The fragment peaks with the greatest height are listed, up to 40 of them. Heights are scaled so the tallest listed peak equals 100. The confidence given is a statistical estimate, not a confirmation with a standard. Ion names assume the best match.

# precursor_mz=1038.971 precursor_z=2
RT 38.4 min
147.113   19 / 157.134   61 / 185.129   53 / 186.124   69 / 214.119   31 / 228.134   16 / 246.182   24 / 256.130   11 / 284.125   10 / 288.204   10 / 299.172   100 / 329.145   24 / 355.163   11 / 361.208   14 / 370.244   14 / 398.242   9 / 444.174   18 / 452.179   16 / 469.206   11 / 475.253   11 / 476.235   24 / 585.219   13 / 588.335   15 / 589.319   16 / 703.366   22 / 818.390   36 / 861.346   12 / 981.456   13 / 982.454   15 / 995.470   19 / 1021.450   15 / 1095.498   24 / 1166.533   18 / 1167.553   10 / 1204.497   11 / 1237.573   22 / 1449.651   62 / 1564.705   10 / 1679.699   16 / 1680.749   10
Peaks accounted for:
y1 147.113
a2 157.134
b2 185.129
int(NV-CO) 186.124
int(NV) 214.119
int(IN) 228.134
y2 246.182
int(PDA) 284.125
b3 299.172
int(NVD) 329.145
int(PDAA) 355.163
y3 361.208
a4 370.244
b4 398.242
int(NVDD) 444.174
int(PDAAN) 469.206
y4 475.253
y5 588.335
y6 703.366
y7 818.390
y8 981.456
b10 982.454
y9 1095.498
y10 1166.533
y11 1237.573
y13 1449.651
y15 1679.699
Top candidate: AINVDDPDAANYN[Deamidated]DINDVK
Confidence in the match: 90%
Other contenders: AINVDDPDAANYNDIN[Deamidated]DVK (10%)
Localization is not certain.
Mods: deamidation on N13; Chemical formula: C87H133N23O36; Order not shown by the fragments: A1-I2, P7-D8

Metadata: The sample comes from Homo sapiens. Recorded for this sample: clinical group: histologically normal; time: adult; material: monocytes; extract: basic reversed-phase peptide fractionation; method: basic reversed-phase fractionation, LTQ Orbitrap Elite; fraction: 15. Fragmentation mode: HCD.